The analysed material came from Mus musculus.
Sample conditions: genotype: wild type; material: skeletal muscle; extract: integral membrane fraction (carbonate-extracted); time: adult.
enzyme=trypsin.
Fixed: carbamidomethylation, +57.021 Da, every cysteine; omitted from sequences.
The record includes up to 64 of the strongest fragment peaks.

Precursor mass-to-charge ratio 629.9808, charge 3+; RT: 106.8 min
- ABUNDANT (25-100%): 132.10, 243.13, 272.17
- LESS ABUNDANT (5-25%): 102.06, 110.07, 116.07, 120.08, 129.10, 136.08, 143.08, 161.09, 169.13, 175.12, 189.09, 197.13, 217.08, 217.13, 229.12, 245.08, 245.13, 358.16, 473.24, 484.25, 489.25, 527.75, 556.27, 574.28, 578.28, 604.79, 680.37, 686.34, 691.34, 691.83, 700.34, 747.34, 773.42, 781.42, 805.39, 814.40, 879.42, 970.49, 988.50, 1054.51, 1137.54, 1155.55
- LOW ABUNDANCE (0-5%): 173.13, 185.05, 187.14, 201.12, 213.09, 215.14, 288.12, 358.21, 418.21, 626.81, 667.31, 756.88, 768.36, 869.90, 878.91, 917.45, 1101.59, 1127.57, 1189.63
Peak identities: y1 (132.10), b4 (418.21), b5 (489.25), b5^2 (245.13), b8 (747.34), b10 (917.45), b11 (1054.51), b11^2 (527.75), b12 (1155.55), b12^2 (578.28), b13^2 (626.81), b14^2 (700.34), b15^2 (756.88), b16^2 (814.40), b17^2 (878.91), y2-H2O (243.13), y3-H2O (358.16), b12-H2O (1137.54), b14-H2O^2 (691.34), b14-NH3^2 (691.83), b16-H2O^2 (805.39), b17-H2O^2 (869.90), internal PFL (358.21), internal PFLD (473.24), E immonium (102.06), H immonium (110.07), F immonium (120.08), b17^2 iso1 (879.42)
Possible peptides:
* KSMAASGNLGHTPFLDEL	near certain, 99%
Modifications: none
Elemental formula: C82H130N22O27S
Theoretical neutral mass: 1886.9196 Da
Error: +0.5 ppm
Matched intensity: 45%
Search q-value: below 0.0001
Organism: Mus musculus
Likely also present: STTLRVDQSILTGESVSVIKHTDPVPDPR (5+, m/z 630.34): y1 (175.12), b2 (189.09), y2 (272.17), y4 (484.25), y6 (680.37), b7 (773.42), b9 (988.50), b10 (1101.59)